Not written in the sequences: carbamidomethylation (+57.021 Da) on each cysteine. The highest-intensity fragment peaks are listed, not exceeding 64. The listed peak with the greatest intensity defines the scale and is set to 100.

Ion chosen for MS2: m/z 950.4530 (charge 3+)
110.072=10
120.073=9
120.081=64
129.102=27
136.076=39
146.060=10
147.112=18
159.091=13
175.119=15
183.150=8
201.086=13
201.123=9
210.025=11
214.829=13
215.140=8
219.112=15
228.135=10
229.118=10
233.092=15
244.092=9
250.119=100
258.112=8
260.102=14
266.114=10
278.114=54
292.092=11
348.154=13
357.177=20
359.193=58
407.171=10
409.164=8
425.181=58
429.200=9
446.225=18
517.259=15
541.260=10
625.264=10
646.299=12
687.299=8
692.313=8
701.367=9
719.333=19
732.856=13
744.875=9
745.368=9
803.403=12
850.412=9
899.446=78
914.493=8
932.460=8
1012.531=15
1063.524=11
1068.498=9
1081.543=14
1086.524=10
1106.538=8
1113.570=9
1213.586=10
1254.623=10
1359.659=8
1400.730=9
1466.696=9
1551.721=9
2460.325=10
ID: NYFAEVEQVAFSPAHM[Oxidation]IPGVEASPDK [99%]
Modifications: oxidation on M16
Bond coverage: 14 of 25
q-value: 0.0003
Precursor neutral mass: 2848.337 Da
Order not shown by the fragments: N1-Y2, A4-E5, E7-F11, P13-M16, P18-G19, P24-D25
Interpreted peaks: 147.112 -> y1; 359.193 -> y3; 446.225 -> y4; 517.259 -> y5; 646.299 -> y6; 745.368 -> y7; 899.446 -> y9; 1012.531 -> y10; 732.856 -> y14²⁺; 1551.721 -> y15; 1063.524 -> y20²⁺; 278.114 -> b2; 425.181 -> b3; 625.264 -> b5; 129.102 -> y1-H2O; 429.200 -> y4-NH3; 1359.659 -> y25-NH3²⁺; 260.102 -> b2-H2O; 407.171 -> b3-H2O; 250.119 -> a2; 201.086 -> internal-AE; 201.123 -> internal-EV-CO; 219.112 -> internal-FA; 228.135 -> internal-QV; 229.118 -> internal-EV; 348.154 -> internal-FAE; 357.177 -> internal-VEQ; 541.260 -> internal-PGVEAS; 110.072 -> Imm-H; 120.081 -> Imm-F; 136.076 -> Imm-Y

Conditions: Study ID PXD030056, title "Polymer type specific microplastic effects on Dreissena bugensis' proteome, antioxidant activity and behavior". The material is from Dreissena rostriformis bugensis. Enzymatic digestion was performed using trypsin. The mass spectrometer was Q Exactive HF-X.